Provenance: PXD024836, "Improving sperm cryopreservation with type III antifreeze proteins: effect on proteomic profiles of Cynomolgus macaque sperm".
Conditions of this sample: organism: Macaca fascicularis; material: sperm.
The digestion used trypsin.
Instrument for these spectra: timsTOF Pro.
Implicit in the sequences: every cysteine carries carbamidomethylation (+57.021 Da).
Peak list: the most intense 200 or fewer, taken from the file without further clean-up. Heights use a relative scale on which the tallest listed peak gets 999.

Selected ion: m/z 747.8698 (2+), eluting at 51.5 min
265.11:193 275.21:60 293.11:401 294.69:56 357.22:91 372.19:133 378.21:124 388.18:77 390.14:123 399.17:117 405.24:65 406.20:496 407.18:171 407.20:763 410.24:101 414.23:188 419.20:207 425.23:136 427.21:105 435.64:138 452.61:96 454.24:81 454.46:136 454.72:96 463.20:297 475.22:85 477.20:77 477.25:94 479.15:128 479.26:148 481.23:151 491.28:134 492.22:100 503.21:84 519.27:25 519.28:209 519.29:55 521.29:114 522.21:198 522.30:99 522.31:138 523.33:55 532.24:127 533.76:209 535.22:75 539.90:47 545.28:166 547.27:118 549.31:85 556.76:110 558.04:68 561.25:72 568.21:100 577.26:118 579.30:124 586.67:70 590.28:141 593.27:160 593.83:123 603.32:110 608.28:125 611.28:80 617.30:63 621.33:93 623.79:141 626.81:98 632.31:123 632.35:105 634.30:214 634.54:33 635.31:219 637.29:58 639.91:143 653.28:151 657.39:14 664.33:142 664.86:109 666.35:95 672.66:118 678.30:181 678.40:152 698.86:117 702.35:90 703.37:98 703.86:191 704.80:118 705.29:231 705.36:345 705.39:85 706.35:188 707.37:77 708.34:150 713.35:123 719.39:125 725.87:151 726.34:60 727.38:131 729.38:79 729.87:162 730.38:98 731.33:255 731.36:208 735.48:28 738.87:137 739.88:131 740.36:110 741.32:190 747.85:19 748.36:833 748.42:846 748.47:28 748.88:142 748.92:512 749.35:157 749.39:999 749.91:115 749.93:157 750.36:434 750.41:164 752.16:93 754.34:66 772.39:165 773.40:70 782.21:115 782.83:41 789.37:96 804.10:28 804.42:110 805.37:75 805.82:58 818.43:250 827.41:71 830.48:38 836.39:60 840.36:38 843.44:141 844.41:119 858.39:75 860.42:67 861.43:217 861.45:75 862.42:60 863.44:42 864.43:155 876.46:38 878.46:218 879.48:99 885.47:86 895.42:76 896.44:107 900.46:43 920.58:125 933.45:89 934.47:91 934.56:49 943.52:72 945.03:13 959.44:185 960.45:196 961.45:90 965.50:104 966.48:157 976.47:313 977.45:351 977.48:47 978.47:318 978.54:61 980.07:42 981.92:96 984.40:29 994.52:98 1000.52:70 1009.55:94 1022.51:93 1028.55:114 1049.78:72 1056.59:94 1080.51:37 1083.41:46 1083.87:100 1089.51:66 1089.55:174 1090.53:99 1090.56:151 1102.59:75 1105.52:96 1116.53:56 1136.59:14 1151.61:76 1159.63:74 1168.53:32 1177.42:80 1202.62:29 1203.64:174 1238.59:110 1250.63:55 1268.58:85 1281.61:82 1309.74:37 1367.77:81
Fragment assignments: none
Leading candidate: not identified